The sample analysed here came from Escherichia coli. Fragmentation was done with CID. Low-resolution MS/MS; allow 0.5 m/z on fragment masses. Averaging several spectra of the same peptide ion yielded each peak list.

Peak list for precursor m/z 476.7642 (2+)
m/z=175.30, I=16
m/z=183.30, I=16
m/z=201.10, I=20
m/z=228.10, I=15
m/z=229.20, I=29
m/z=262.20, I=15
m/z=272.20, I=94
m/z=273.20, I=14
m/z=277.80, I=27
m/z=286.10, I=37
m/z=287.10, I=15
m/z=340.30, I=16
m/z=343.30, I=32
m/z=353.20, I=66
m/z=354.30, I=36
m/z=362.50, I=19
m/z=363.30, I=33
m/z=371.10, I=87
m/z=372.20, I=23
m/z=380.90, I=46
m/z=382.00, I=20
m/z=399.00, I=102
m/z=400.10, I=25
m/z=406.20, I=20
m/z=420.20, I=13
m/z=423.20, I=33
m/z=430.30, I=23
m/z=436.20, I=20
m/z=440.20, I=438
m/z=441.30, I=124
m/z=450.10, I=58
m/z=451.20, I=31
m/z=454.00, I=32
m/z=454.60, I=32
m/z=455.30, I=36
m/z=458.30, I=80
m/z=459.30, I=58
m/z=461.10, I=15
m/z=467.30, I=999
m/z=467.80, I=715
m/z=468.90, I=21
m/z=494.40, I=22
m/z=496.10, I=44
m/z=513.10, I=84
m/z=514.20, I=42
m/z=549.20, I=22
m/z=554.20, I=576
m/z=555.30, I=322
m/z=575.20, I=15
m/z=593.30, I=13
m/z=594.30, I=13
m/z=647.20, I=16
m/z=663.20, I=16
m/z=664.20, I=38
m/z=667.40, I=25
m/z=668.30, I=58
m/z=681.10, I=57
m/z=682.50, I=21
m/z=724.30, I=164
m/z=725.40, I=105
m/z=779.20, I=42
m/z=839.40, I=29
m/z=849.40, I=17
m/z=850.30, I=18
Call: LDGINPAPR 0.99
Modified residues: none
Calculated monoisotopic mass: 951.5138 Da
Explained intensity: 56%
Backbone bonds with an ion: 7 of 8
Peak annotations: 229.20 [b2], 272.20 [y2], 286.10 [b3], 343.30 [y3], 371.10 [a4], 399.00 [b4], 400.10 [b4 isotope], 423.20 [y4-NH3], 440.20 [y4], 441.30 [y4 isotope], 467.30 [parent-H2O++], 496.10 [b5-NH3], 513.10 [b5], 554.20 [y5], 664.20 [b7-NH3], 667.40 [y6], 724.30 [y7], 839.40 [y8]